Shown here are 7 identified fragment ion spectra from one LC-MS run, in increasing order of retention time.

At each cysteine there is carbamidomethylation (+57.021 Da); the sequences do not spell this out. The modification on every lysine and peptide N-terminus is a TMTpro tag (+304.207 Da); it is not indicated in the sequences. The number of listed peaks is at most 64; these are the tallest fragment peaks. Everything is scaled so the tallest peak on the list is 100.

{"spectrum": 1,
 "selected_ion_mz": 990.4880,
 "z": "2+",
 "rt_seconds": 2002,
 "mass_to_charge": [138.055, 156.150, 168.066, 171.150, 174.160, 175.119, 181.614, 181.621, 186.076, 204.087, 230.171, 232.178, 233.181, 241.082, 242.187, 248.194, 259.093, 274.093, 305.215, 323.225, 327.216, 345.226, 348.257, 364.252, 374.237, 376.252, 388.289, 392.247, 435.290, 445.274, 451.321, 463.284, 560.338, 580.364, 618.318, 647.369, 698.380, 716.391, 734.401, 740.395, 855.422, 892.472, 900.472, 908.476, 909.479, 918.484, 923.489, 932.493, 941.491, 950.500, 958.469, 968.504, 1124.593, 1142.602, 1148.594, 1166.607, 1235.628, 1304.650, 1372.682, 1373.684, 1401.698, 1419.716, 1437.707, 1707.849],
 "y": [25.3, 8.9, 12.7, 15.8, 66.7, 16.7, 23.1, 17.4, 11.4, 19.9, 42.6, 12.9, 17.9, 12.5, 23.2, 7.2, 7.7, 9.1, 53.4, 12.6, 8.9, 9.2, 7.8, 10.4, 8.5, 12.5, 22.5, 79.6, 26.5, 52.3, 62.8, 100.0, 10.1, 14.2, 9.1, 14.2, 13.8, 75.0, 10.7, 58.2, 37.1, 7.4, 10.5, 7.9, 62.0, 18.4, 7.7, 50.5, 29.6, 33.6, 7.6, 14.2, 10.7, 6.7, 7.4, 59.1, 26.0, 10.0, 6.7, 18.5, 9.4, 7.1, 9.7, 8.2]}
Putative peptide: SAPSS(+79.97)PTLDCEK
Confidence: 0.98
Molecular formula: C68[13C]14H137N16[15N]4O31PS
Peak identities:
463.284	b_2
392.247	b_1
716.391	b_5-H3PO4
451.321	y_1
1166.607	y_7
740.395	y_3
305.215	cleaved tag
445.274	b_2-H2O
855.422	y_4
950.500	y_5-H2O
941.491	prec-H3PO4²⁺
435.290	a_2
1235.628	y_8-H3PO4
580.364	y_2
968.504	y_5
647.369	b_4
364.252	a_1
560.338	b_3
618.318	y_8-H3PO4²⁺
1148.594	y_7-H2O
1419.716	y_10-H3PO4
1142.602	b_9-H3PO4

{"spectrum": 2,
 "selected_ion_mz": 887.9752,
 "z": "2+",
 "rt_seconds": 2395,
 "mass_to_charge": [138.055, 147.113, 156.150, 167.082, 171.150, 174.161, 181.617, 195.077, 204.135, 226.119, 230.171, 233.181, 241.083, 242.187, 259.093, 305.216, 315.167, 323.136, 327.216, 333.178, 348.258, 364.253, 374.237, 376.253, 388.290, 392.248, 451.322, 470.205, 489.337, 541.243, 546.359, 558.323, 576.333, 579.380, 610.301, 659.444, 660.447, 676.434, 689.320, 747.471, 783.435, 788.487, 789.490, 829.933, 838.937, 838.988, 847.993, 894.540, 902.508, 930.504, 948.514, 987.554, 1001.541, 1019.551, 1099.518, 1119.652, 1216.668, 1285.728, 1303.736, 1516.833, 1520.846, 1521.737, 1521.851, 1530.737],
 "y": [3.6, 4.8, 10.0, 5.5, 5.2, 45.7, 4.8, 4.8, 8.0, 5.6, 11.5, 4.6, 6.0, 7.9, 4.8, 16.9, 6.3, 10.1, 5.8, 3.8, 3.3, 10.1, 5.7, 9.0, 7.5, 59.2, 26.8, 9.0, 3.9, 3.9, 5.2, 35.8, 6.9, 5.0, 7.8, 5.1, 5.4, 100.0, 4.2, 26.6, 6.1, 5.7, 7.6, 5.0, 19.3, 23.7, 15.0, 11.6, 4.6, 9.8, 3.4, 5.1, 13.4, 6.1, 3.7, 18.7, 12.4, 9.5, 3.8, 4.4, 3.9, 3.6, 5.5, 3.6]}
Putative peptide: SPS(+79.97)PQFAPQK
Confidence: 0.98
Molecular formula: C65[13C]14H126N15[15N]4O24P
Peak identities:
676.434	y_3
392.248	b_1
558.323	b_3-H3PO4
451.322	y_1
747.471	y_4
838.988	prec-H3PO4²⁺
1119.652	y_7
305.216	cleaved tag
1001.541	b_7-H3PO4
894.540	y_5
364.253	a_1
930.504	b_6-H3PO4
1285.728	y_9-H3PO4
783.435	b_5-H3PO4
226.119	internal PQ
579.380	y_2
1099.518	b_7

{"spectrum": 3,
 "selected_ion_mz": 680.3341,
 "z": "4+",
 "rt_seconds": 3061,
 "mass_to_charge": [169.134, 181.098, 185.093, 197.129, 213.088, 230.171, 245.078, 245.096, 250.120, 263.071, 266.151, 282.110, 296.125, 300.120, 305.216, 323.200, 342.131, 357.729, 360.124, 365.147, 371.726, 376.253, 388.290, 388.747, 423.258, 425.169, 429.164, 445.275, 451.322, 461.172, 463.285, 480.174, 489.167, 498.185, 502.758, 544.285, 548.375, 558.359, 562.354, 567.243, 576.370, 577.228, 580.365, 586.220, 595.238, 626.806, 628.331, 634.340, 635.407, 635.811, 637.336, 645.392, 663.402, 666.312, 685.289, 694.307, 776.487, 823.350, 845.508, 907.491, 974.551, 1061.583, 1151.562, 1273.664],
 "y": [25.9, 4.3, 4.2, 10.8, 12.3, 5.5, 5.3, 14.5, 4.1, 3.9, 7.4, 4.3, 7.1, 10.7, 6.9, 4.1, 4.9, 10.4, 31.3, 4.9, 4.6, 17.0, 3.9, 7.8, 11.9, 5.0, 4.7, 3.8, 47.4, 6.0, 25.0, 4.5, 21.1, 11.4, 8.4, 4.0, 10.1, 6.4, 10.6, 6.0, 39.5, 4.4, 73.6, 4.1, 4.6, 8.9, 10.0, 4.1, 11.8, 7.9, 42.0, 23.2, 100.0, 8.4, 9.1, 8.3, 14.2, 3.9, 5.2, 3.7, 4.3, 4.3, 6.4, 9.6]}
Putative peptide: ASLSPM(+15.99)DEPVPDSES(+79.97)PVEK
Confidence: 0.98
Molecular formula: C101[13C]14H187N22[15N]4O44PS
Peak identities:
663.402	b_4
580.365	y_2
451.322	y_1
637.336	y_9-H3PO4²⁺
576.370	b_3
360.124	internal PM(+15.99)D
169.134	internal PV-CO
463.285	b_2
645.392	b_4-H2O
489.167	internal PM(+15.99)DE
376.253	b_1
245.096	internal PM(+15.99)
776.487	y_4
213.088	internal PD
423.258	y_5-H3PO4²⁺
635.407	a_4
197.129	internal PV
300.120	internal PDS
562.354	y_2-H2O
548.375	a_3
1273.664	y_9-H3PO4
685.289	internal PM(+15.99)DEPV
388.747	y_4²⁺
305.216	cleaved tag
558.359	b_3-H2O
1151.562	b_8
245.078	internal DE
845.508	y_5-H3PO4
342.131	internal DEP
429.164	internal PDSE
974.551	y_6-H3PO4
1061.583	y_7-H3PO4
282.110	internal PDS-H2O
185.093	internal SP
586.220	internal PM(+15.99)DEP
263.071	internal M(+15.99)D
445.275	b_2-H2O
907.491	b_6

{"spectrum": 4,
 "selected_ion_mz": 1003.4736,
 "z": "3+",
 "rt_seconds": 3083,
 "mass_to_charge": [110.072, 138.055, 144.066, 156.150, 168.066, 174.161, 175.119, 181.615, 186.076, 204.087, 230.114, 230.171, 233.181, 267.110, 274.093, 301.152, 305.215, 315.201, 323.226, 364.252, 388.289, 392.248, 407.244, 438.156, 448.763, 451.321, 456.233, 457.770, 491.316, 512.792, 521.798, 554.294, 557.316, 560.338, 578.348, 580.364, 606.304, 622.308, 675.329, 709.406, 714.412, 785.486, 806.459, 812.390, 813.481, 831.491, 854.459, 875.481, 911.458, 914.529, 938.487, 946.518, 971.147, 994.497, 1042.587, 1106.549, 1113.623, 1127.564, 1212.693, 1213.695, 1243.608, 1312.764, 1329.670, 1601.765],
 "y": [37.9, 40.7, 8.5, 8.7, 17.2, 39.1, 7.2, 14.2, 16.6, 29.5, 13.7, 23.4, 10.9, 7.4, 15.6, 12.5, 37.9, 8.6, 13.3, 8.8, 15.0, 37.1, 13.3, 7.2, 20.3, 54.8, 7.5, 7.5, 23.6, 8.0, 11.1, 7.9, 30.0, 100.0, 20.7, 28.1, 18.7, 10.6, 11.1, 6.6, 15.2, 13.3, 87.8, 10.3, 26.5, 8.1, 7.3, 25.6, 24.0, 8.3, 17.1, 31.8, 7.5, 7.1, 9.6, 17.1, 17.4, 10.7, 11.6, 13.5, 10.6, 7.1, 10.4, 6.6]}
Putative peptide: SVS(+79.97)PGVTQAVVEEHCAS(+79.97)PEEK
Confidence: 0.99
Molecular formula: C109[13C]14H202N28[15N]4O48P2S
Peak identities:
560.338	b_3-H3PO4
806.459	y_4
451.321	y_1
110.072	imm. H
305.215	cleaved tag
392.248	b_1
946.518	y_6-H3PO4
580.364	y_2
813.481	b_6-H3PO4
875.481	y_5-H3PO4
911.458	b_6
491.316	b_2
1113.623	b_9-H3PO4
1106.549	y_7-H3PO4
714.412	b_5-H3PO4
230.114	internal TQ
1213.695	b_10-H3PO4 13C
301.152	internal TQA
1212.693	b_10-H3PO4
622.308	y_8-H3PO4²⁺
1243.608	y_8-H3PO4
812.390	b_5
1042.587	b_8-H3PO4
364.252	a_1
914.529	b_7-H3PO4
554.294	internal PGVTQA
267.110	internal EH
994.497	b_7-H2O
709.406	y_3

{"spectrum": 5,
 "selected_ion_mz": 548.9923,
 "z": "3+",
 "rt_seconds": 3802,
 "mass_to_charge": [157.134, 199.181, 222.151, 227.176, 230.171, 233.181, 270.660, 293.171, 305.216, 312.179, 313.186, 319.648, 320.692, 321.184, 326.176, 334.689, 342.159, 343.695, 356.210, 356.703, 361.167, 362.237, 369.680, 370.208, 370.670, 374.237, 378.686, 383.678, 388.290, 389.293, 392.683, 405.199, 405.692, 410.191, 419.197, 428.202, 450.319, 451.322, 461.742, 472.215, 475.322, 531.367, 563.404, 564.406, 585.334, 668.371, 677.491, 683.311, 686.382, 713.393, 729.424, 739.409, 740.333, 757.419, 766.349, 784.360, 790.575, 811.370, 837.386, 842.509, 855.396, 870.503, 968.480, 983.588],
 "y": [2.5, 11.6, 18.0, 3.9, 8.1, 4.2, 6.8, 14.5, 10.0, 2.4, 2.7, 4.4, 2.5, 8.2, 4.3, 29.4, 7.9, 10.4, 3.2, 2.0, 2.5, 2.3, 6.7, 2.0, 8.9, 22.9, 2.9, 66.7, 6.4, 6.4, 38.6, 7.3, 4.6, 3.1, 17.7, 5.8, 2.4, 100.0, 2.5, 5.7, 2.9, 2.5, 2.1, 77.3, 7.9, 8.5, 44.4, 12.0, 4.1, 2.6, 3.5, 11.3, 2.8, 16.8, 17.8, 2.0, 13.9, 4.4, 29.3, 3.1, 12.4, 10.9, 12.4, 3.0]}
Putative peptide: S(+79.97)PNTAILIK
Confidence: 0.99
Molecular formula: C59[13C]14H128N13[15N]4O22P
Peak identities:
451.322	y_1
564.406	y_2
677.491	y_3
837.386	b_5-H2O
766.349	b_4-H2O
757.419	b_5-H3PO4
790.575	y_4
855.396	b_5
968.480	b_6
683.311	b_3
199.181	internal IL-CO
870.503	b_6-H3PO4
305.216	cleaved tag
585.334	b_3-H3PO4
472.215	b_1
686.382	b_4-H3PO4
227.176	internal IL
983.588	b_7-H3PO4
784.360	b_4

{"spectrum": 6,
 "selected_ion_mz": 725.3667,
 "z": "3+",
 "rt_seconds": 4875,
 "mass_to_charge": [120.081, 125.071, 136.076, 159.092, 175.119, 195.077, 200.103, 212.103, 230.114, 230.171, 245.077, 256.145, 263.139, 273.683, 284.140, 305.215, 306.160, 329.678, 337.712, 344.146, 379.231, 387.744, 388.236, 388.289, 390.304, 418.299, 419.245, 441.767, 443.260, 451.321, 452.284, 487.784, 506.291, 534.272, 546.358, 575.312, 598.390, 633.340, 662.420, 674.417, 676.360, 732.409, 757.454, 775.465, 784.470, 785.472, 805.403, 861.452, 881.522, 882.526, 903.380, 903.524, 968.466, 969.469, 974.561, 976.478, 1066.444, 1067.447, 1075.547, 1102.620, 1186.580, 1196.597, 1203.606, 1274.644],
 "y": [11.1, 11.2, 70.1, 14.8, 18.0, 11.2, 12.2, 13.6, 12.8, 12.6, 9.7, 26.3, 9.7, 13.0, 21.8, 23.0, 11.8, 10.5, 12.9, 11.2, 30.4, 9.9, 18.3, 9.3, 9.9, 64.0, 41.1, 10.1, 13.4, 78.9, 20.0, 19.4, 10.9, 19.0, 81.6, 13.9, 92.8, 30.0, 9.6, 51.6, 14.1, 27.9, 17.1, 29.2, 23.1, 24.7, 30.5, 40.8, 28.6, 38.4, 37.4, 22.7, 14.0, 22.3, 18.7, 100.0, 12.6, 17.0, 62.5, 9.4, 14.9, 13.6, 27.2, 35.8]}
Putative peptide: SNS(+79.97)TEYLNPWFK
Confidence: 0.90
Not ruled out: SNST(+79.97)EYLNPWFK (confidence 0.05)
The fragments leave the site open.
Molecular formula: C85[13C]14H147N18[15N]4O30P
Peak identities (top candidate):
598.390	y_2
451.321	y_1
136.076	imm. Y
903.380	b_5
805.403	b_5-H3PO4
881.522	y_4
784.470	y_3
305.215	cleaved tag
159.092	imm. W
676.360	b_4-H3PO4
968.466	b_6-H3PO4
575.312	b_3-H3PO4
1066.444	b_6
120.081	imm. F
506.291	b_2

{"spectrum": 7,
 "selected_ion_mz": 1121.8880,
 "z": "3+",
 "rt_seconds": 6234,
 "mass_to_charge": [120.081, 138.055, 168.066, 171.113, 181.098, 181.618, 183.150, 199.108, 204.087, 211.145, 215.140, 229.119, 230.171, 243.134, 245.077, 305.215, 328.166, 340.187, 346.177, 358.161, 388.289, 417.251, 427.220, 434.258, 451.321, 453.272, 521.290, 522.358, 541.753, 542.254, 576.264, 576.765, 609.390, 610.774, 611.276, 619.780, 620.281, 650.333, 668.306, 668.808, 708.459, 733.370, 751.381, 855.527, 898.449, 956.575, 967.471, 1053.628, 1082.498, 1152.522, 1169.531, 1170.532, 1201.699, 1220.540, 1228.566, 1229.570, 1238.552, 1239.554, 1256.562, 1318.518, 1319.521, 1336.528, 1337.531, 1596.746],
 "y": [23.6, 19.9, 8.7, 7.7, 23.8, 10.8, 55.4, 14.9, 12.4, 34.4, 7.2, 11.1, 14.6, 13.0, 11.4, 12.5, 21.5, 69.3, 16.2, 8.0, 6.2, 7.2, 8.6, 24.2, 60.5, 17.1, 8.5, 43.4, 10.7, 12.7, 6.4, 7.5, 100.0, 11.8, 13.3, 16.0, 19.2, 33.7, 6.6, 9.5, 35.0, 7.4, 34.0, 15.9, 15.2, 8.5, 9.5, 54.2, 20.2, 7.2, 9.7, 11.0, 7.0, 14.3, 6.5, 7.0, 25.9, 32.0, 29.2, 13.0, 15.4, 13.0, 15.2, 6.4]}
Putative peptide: ESETFS(+79.97)DSSPIEIIDEFPTFVSAK
Confidence: 0.85
Not ruled out: ESETFSDS(+79.97)SPIEIIDEFPTFVSAK (confidence 0.05)
The fragments leave the site open.
Molecular formula: C136[13C]14H230N27[15N]4O53P
Peak identities (top candidate):
609.390	y_3
340.187	internal PIE
451.321	y_1
183.150	internal PI-CO
1053.628	y_7
522.358	y_2
708.459	y_4
211.145	internal PI
751.381	b_4
650.333	b_3
1256.562	b_9-H3PO4
434.258	b_1
181.098	internal PT-H2O
120.081	imm. F
328.166	internal FPT-H2O
1082.498	b_7-H3PO4
453.272	internal PIEI
346.177	internal FPT
855.527	y_5
898.449	b_5
1337.531	b_9-H2O 13C
199.108	internal PT
1336.528	b_9-H2O
243.134	internal IE
305.215	cleaved tag
245.077	internal DE
229.119	internal ID
1170.532	b_8-H3PO4 13C
1169.531	b_8-H3PO4
967.471	b_6-H3PO4
427.220	internal SPIE
521.290	b_2
956.575	y_6
358.161	internal IDE
171.113	internal PT-CO
733.370	b_4-H2O
215.140	internal IE-CO

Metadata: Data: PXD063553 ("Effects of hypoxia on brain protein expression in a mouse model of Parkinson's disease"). Sample species: Mus musculus. The study tests whether chronic continuous hypoxia (11% oxygen) prevents neurodegeneration in a mouse Parkinson's disease model made by intrastriatal injection of alpha-synuclein preformed fibrils, with alpha-synuclein monomer as the control. Substantia nigra proteomes and phosphoproteomes from four groups (monomer or fibril injection, each under normoxia or hypoxia) were quantified by TMTpro multiplexing. Substantia nigra lysed in urea/SDS EPPS buffer, reduced, alkylated, SP3 cleanup, Lys-C/trypsin digestion, TMTpro labelling and pooling; Fe-NTA phosphopeptide enrichment, flow-through for total proteome with basic reversed-phase fractionation; Orbitrap Fusion Lumos/Eclipse LC-MS/MS. Recorded for this sample: strain: C57BL/6J; material: substantia nigra; extract: phosphopeptide enrichment (Fe-NTA); method: TMTpro multiplex, Orbitrap LC-MS/MS; mixed conditions: alpha-synuclein monomer or preformed fibril injection, normoxia (21% oxygen) or hypoxia (11% oxygen). Enzyme used for proteolysis: trypsin. These are HCD spectra.